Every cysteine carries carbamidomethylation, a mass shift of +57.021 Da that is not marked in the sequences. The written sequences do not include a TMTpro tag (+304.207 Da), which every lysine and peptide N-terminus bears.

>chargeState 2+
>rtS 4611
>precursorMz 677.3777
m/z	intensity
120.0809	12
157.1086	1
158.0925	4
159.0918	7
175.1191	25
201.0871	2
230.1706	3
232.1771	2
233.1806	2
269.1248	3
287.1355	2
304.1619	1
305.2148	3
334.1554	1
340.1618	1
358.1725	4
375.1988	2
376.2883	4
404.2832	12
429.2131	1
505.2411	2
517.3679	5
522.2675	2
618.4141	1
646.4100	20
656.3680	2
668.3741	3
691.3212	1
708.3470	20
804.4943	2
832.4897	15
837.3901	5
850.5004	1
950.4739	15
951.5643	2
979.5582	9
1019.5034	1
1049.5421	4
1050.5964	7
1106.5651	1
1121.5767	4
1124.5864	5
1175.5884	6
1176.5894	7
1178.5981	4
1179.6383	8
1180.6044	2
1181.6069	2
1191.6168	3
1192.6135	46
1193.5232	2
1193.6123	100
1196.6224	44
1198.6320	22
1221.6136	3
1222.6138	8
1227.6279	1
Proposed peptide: VLEWFAER
How sure: near certain, 99%
Mods: only the fixed ones; Precursor error: -0.4 ppm; Share of listed intensity explained: 41%; Bond coverage: 7 of 7; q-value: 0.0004; Observed mass: 1352.741 Da
What each peak is:
imm F 120.0809
y1-H2O 157.1086
y1-NH3 158.0925
imm W 159.0918
y1 175.1191
y2-NH3 287.1355
y2 304.1619
intact tag 305.2148
y3-NH3 358.1725
y3 375.1988
a1 376.2883
b1 404.2832
internal LEW 429.2131
y4-NH3 505.2411
b2 517.3679
y4 522.2675
a3 618.4141
b3 646.4100
prec-H2O^2+ 668.3741
y5-NH3 691.3212
y5 708.3470
a4 804.4943
b4 832.4897
y6 837.3901
y7 950.4739
a5 951.5643
b5 979.5582
b6 1050.5964
b7 1179.6383

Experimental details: The sample was sourced from Mus musculus. Recorded for this sample: extract: streptavidin-enriched biotinylated proteins; fraction: fraction 9. Proteolysis was carried out with trypsin. Which fragmentation method? HCD.